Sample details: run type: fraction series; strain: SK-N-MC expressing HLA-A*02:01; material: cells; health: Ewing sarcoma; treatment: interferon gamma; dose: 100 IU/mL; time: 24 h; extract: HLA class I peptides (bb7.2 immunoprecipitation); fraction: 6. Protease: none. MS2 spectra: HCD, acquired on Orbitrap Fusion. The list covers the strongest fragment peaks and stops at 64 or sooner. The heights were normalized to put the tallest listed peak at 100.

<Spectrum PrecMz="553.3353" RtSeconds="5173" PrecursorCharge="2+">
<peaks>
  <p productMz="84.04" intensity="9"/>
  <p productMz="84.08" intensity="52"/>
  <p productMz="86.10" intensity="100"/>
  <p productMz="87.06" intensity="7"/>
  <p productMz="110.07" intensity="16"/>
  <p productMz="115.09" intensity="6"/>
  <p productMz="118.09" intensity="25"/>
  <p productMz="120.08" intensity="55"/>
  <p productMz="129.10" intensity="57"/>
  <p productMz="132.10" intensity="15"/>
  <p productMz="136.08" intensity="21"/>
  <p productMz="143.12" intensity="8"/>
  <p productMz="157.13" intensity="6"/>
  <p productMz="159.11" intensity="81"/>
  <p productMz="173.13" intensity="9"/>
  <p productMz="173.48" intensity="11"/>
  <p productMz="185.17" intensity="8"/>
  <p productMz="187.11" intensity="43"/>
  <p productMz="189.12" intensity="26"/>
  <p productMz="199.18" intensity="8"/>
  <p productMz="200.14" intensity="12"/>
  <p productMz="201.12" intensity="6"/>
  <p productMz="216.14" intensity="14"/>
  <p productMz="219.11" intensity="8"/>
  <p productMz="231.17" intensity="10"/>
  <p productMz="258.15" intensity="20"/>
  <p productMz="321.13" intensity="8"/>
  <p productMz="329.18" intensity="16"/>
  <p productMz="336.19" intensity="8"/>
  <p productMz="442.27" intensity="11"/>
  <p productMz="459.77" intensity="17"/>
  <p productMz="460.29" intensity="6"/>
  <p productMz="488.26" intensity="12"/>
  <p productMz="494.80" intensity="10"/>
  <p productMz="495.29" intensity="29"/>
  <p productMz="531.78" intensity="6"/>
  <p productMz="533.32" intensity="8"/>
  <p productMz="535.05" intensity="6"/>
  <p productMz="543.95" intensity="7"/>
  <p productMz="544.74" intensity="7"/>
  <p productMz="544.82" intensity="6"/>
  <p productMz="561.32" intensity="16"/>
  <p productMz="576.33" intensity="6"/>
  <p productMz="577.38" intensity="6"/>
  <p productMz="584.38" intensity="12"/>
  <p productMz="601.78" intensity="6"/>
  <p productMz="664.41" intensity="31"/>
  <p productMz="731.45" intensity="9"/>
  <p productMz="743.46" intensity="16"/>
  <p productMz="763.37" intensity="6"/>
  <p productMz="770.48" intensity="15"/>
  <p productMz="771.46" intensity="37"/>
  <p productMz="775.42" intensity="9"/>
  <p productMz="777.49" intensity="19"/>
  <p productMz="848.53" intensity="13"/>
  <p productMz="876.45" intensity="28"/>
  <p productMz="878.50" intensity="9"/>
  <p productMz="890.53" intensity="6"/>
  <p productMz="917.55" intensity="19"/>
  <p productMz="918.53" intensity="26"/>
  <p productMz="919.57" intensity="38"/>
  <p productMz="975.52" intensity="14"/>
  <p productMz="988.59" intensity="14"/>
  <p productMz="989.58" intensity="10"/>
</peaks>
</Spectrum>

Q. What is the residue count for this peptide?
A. The peptide has 11 residues.

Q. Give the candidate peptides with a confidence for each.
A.
- SVAALSKIFAV (prob. 0.99)

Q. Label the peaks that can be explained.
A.
mz,ion
84.08,Imm-K-NH3
86.10,Imm-L/I
118.09,y1
120.08,Imm-F
159.11,a2
173.13,int(LS-CO)
187.11,b2
189.12,y2
201.12,int(LS)
216.14,int(SK)
219.11,int(FA)
258.15,b3
329.18,b4
336.19,y3
442.27,b5
460.29,y9 2+
494.80,b10 2+
544.82,precursor-NH3 2+
577.38,y5
664.41,y6
770.48,b8
777.49,y7
848.53,y8
917.55,b9
919.57,y9
988.59,b10

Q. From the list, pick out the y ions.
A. y1, y2, y3, y5, y6, y7, y8 and y9.